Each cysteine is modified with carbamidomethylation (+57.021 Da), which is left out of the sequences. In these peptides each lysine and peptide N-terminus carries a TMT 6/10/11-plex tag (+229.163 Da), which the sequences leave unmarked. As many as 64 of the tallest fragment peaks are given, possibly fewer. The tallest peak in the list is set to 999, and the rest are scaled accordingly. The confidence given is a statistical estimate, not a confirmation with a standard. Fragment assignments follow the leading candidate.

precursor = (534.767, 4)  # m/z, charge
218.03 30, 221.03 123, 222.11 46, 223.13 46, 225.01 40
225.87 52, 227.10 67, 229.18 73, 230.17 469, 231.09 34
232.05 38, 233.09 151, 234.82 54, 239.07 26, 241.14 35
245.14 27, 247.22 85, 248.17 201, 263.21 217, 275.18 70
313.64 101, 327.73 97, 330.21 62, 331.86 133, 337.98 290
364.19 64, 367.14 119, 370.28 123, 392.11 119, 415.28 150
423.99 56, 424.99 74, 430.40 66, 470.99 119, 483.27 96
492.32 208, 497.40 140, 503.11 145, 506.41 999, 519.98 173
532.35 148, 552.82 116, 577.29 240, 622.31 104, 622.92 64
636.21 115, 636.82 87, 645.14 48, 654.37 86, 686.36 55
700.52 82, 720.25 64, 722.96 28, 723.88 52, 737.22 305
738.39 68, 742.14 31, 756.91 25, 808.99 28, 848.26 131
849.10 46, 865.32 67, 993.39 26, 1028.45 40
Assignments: 506.41 = b5^2 | 737.22 = y6 | 577.29 = y5 | 263.21 = b3^2 | 503.11 = y4-NH3 | 848.26 = y7-NH3 | 392.11 = y3 | 367.14 = b1 | 327.73 = b4^2 | 636.82 = b7^2 | 654.37 = b4 | 700.52 = b8^2 | 738.39 = y6 13C | 865.32 = y7 | 720.25 = y6-NH3 | 849.10 = y7-NH3 13C | 1028.45 = y8 | 232.05 = y2 | 808.99 = b10^2
Proposed sequence: HTGEKPYQCGQCGR (0.99)
Chemical formula: C83[13C]8H144N26[15N]2O27S2
Calculated monoisotopic mass: 2135.0406 Da
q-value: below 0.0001
Order taken from the database: T2-G3, G13-R14

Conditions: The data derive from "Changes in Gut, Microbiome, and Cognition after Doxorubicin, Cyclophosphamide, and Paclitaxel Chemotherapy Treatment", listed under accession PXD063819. Organism: Mus musculus. Proteins were proteolysed with trypsin. Data were collected on Orbitrap Eclipse. MS2 resolution: low (0.5 m/z tolerance).